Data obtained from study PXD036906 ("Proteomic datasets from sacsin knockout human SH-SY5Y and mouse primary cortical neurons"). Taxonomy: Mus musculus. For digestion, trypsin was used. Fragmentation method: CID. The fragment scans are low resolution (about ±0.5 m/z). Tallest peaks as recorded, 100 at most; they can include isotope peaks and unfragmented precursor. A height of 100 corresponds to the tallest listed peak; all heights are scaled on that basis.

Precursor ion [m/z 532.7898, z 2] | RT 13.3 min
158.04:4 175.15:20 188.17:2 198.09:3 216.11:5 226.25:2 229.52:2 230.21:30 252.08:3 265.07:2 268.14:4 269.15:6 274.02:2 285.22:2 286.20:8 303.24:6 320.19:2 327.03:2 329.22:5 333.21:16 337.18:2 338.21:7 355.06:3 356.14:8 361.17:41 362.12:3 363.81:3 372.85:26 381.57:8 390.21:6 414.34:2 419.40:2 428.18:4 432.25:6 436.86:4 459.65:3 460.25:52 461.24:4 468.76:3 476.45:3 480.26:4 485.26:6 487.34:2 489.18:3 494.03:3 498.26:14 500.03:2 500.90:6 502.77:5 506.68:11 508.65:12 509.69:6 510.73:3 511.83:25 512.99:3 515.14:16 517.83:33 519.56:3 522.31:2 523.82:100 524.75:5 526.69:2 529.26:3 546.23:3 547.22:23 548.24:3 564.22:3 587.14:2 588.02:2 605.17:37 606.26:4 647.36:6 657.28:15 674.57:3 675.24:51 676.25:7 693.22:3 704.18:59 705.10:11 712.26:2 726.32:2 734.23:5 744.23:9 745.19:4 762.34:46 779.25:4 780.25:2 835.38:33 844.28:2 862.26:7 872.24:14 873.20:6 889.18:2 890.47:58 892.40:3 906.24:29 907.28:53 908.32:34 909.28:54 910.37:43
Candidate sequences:
1. (tmt)-MVSQSQR (prob. 0.99)
Modifications: a TMT 6/10/11-plex tag on the N-terminus | Elemental formula: C40[13C]4H78N13[15N]O14S | Error: +0.3 ppm | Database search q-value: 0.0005 | From protein: CLIP associating protein 2 (Clasp2, Q08EB5) | Measured neutral mass: 1063.565 Da | Order not fixed by the main ion series: none
Fragment ions: 158.04 is y1-NH3, 175.15 is y1, 333.21 is a1, 361.17 is b1, 362.12 is b1 isotope, 390.21 is y3, 432.25 is a2, 460.25 is b2, 461.24 is b2 isotope, 523.82 is parent-H2O 2+, 529.26 is b3-H2O, 547.22 is b3, 548.24 is b3 isotope, 605.17 is y5, 606.26 is y5 isotope, 657.28 is b4-H2O, 675.24 is b4, 676.25 is b4 isotope, 704.18 is y6, 705.10 is y6 isotope, 744.23 is b5-H2O, 762.34 is b5, 872.24 is b6-H2O, 873.20 is b6-H2O isotope, 890.47 is b6